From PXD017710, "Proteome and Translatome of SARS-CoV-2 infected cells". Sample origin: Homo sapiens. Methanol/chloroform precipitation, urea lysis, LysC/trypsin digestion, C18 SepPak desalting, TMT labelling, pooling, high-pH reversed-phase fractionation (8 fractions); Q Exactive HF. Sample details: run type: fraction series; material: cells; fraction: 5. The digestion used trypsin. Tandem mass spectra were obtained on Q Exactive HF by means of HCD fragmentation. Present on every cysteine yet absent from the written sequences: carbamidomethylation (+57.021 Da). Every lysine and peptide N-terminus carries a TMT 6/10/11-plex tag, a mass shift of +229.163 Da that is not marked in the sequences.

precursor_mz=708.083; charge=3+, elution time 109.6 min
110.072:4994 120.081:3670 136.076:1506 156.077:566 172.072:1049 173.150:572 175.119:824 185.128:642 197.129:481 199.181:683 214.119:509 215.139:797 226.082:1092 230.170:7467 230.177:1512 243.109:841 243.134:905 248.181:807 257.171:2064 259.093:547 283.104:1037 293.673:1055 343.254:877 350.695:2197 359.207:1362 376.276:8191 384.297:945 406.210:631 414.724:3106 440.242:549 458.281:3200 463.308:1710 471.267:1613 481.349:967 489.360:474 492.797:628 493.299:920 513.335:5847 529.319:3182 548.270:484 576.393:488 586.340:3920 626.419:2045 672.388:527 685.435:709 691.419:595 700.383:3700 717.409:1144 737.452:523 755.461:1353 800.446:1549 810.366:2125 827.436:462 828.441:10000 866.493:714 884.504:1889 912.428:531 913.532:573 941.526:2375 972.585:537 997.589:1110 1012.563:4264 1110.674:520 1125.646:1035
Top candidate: LDAGNQLALIEELHK (0.99)
Mods: only the fixed ones; Formula: C89[13C]8H162N22[15N]2O28; Matched intensity: 68%; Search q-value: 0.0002; Measured neutral mass: 2121.227 Da; Order taken from the database: none
Assigned peaks: {"110.07": "imm(H)", "172.07": "internal GN", "185.13": "internal LA", "215.14": "internal IE-CO", "230.17": "intact tag", "243.11": "internal NQ", "243.13": "internal IE", "257.17": "y2^2", "259.09": "internal EE", "343.25": "b1", "376.28": "y1", "458.28": "b2", "513.34": "y2", "529.32": "b3", "586.34": "b4", "626.42": "y3", "672.39": "a5", "700.38": "b5", "737.45": "y4-H2O", "755.46": "y4", "800.45": "a6", "828.44": "b6", "866.49": "y5-H2O", "884.50": "y5", "913.53": "a7", "941.53": "b7", "997.59": "y6", "1012.56": "b8", "1110.67": "y7", "1125.65": "b9"}